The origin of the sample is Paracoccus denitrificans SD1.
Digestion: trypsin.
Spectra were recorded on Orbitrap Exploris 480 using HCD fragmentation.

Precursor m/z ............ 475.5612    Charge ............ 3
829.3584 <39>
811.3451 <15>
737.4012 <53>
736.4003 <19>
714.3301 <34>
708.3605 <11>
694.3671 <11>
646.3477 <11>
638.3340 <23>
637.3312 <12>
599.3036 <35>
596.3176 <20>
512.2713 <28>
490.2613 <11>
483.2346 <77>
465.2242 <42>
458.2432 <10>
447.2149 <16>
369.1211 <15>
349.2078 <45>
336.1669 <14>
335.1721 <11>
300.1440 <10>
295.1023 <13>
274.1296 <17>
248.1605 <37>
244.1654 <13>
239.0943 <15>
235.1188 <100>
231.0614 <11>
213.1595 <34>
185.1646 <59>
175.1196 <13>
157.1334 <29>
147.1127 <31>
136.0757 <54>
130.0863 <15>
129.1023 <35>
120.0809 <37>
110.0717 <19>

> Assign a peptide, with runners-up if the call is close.
HPTFLDDSYTTK
How sure: almost certain, 99%
Other contenders: none

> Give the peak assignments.
147.11 → y1 +K
248.16 → y2 +T
349.21 → y3 +T
512.27 → y4 +Y
599.30 → y5 +S
714.33 → y6 +D
829.36 → y7 +D
235.12 → b2 +HP
336.17 → b3 +T
483.23 → b4 +F
596.32 → b5 +L
129.10 → y1-H2O
130.09 → y1-NH3
811.35 → y7-H2O
465.22 → b4-H2O
231.06 → internal DD
110.07 → Imm-H
120.08 → Imm-F
136.08 → Imm-Y

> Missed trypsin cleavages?
None present.

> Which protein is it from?
Pyruvate carboxylase (Pden_4144, A1B9L4), residues 436 to 447.